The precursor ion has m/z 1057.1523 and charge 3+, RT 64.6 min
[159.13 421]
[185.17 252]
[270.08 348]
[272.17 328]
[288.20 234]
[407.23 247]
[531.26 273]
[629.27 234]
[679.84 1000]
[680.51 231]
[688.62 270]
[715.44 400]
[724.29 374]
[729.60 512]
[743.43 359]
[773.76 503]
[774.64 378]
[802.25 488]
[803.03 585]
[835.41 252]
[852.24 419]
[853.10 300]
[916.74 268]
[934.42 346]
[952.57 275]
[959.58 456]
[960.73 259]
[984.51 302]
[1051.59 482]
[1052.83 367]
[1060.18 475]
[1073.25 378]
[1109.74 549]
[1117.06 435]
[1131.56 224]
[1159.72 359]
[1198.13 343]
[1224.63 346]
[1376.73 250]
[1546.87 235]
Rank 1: LASSGDVDKEESGTVAGVESEAVVESTETEGT
Confidence in the match: 90%
Alternatives: none close
Chemical formula: C128H209N33O60
Theoretical neutral mass: 3168.4318 Da
Explained intensity: 44%
Bond coverage: 13 of 31
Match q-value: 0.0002
Species: Mus musculus
Identified fragments: 407.23 = y4+; 724.29 = y7+; 952.57 = y9+; 185.17 = b2+; 272.17 = b3+; 531.26 = b6+; 1131.56 = b11+; 1376.73 = b14+; 688.62 = b14++; 1546.87 = b16+; 773.76 = b16++; 802.25 = b17++; 852.24 = b18++; 916.74 = b19++; 1060.18 = b22++; 1109.74 = b23++; 288.20 = y3-H2O+; 835.41 = y8-H2O+; 984.51 = b10-H2O+; 629.27 = b13-H2O++

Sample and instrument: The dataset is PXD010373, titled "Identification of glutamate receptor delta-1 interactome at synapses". Sample from Mus musculus. The sample: strain: Swiss; material: brain synaptic membrane fraction; time: postnatal day 15; extract: immunoprecipitation, on-bead tryptic digest. The digestion used trypsin. The instrument in this experiment was Orbitrap Fusion Lumos; ions were fragmented by HCD. Expect fragment mass errors of up to 0.5 m/z.